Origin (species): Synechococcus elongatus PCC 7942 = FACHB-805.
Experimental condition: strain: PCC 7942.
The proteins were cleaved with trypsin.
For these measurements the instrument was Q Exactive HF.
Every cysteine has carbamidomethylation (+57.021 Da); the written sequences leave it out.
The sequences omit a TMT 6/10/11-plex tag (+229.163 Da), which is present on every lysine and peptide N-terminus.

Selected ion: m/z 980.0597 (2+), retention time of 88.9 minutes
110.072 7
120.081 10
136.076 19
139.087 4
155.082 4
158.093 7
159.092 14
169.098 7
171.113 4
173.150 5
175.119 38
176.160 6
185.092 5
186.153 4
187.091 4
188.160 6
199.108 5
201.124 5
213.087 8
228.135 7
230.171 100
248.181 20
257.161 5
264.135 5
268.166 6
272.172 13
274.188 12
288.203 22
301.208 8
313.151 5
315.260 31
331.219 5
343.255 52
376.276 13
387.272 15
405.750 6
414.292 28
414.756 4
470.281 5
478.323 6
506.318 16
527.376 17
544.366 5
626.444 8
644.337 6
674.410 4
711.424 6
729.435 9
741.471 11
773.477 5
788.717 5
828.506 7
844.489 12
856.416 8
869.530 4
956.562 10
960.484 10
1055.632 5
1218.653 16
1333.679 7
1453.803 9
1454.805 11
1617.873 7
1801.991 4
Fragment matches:
Y immonium 136.076
y1-NH3 158.093
y1 175.119
tag ion 230.171
y2-NH3 257.161
internal-PAV 268.166
y2 274.188
a1 315.260
b1 343.255
y3 387.272
a2 478.323
b2 506.318
b4 674.410
b5 773.477
y8 844.489
y14 1453.803
y14 isotope 1454.805
Possible identities:
  LYPAVINDSAIADLVR [99%]
Theoretical neutral mass: 1958.1040 Da
Mass error: +0.4 ppm
Measured neutral mass: 1958.105 Da